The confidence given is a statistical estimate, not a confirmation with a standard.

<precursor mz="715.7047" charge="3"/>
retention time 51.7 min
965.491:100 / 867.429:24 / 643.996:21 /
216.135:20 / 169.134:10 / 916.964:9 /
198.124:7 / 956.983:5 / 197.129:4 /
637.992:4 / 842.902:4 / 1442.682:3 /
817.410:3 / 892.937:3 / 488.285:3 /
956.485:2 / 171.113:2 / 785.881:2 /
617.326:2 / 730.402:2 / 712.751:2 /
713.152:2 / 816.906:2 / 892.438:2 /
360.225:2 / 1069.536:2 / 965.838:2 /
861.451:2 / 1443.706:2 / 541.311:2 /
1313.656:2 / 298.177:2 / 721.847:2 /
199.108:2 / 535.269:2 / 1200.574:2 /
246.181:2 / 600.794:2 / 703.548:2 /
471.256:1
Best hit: SKPVTSRPQSSEMLEQNVK
Est. probability: 99%
Modifications: none
Theoretical neutral mass: 2144.0896 Da
Bonds covered: 9 of 18
Precursor neutral mass: 2144.092 Da
Order taken from the database: S1-K2, S6-E12, M13-L14, V18-K19
Peak annotations:
169.134  internal-PV-CO
197.129  internal-PV
198.124  b2-H2O
199.108  b2-NH3
216.135  b2
246.181  y2
298.177  internal-PVT
360.225  y3
471.256  y4-NH3
488.285  y4
541.311  internal-PVTSR
617.326  y5
643.996  y17 3+
816.906  y14 2+
817.410  y14 2+ 13C
861.451  y7
867.429  y15 2+
916.964  y16 2+
956.485  y17-H2O 2+
956.983  y17-NH3 2+
965.491  y17 2+

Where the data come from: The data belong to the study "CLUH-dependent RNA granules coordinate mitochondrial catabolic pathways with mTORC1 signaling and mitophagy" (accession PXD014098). organism=Mus musculus. Recorded for this sample: material: primary hepatocytes; genotype: liver-specific Cluh knockout. The protease here was trypsin. Instrument: Q Exactive; fragmentation: HCD.